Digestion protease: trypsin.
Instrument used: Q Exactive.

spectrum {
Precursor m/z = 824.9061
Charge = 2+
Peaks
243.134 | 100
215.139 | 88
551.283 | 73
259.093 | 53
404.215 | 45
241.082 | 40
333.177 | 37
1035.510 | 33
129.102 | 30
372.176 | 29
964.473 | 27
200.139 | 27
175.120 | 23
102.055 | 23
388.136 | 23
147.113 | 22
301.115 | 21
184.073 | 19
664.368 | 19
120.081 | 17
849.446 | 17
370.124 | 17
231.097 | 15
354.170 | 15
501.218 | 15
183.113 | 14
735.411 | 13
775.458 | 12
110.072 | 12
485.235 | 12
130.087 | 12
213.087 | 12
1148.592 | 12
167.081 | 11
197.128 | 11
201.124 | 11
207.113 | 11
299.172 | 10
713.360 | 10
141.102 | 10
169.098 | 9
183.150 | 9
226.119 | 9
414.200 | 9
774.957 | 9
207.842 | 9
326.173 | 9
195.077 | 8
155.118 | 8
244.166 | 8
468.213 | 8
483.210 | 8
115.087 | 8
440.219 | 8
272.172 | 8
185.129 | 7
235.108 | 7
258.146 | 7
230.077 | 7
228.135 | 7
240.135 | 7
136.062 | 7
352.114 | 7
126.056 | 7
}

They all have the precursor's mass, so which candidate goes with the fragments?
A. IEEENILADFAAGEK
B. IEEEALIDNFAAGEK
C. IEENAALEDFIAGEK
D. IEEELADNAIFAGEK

D, i.e. IEEELADNAIFAGEK.

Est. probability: 99%
Peak assignments: 147.113 -> y1, 333.177 -> y3, 404.215 -> y4, 551.283 -> y5, 664.368 -> y6, 735.411 -> y7, 849.446 -> y8, 964.473 -> y9, 1035.510 -> y10, 1148.592 -> y11, 243.134 -> b2, 372.176 -> b3, 501.218 -> b4, 129.102 -> y1-H2O, 130.087 -> y1-NH3, 258.146 -> y2-H2O, 354.170 -> b3-H2O, 483.210 -> b4-H2O, 215.139 -> a2, 185.129 -> internal LA, 230.077 -> internal DN, 231.097 -> internal EE-CO, 241.082 -> internal EE-H2O, 259.093 -> internal EE, 299.172 -> internal NAI, 301.115 -> internal ADN, 370.124 -> internal EEE-H2O, 388.136 -> internal EEE, 414.200 -> internal LADN, 102.055 -> imm E, 120.081 -> imm F